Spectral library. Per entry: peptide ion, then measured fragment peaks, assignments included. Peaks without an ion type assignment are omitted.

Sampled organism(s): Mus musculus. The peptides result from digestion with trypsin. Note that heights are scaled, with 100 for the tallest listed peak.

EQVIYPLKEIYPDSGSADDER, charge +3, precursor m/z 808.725
136.076;54 imm. Y
175.119;23 y1
213.087;11 int PD
240.098;33 b2-H2O
258.108;39 b2
304.161;45 y2
339.166;37 b3-H2O
339.238;16 int PLK
357.177;28 b3
419.189;12 y3
452.251;17 b4-H2O
468.283;14 int PLKE
524.711;34 y10^2
581.369;14 int PLKEI
744.429;40 int PLKEIY
749.301;12 y7
836.336;40 y8
896.421;14 y16^2
951.364;20 y9
977.954;17 y17^2
1048.416;100 y10
1082.585;14 b9-H2O
1100.598;13 b9
1211.479;26 y11
1453.606;11 y13
Conf.: 99%